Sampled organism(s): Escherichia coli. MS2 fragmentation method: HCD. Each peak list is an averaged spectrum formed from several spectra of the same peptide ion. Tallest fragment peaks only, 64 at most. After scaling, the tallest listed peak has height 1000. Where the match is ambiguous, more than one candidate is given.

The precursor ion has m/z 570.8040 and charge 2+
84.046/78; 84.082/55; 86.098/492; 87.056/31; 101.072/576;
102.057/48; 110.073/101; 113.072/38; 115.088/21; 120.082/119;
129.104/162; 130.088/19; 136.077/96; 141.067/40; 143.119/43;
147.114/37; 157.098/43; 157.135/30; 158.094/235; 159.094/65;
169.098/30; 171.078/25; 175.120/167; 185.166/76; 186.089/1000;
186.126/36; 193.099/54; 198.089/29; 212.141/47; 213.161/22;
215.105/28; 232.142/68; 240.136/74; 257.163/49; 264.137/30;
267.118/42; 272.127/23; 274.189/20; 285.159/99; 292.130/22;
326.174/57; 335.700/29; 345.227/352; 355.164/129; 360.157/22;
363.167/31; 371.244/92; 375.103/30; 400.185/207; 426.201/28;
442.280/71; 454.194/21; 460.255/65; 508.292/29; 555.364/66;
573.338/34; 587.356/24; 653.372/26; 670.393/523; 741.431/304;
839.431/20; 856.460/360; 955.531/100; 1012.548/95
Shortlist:
1. (+57.02)-AGVDAPIDIGR: 0.99
Calculated monoisotopic mass: 1139.5935 Da
Matched intensity: 75%
Protein: NAD-dependent dihydropyrimidine dehydrogenase subunit PreT (preT, P76440)
Residues: 90-100
Species: Escherichia coli
Annotation:
- y1, 175.120
- y2, 232.142
- y3, 345.227
- y4, 460.255
- y5, 573.338
- y6, 670.393
- y6 2+, 335.700
- y7, 741.431
- y8, 856.460
- y9, 955.531
- y10, 1012.548
- b2, 186.089
- b3, 285.159
- b4, 400.185
- y6-NH3, 653.372
- y8-NH3, 839.431
- a1, 101.072
- a2, 158.094
- a3, 257.163
- GV-CO internal, 129.104
- GV internal, 157.098
- AP internal, 169.098
- VD internal, 215.105
- GVD internal, 272.127
- PID internal, 326.174
- Imm-L/I, 86.098
- a2 isotope, 159.094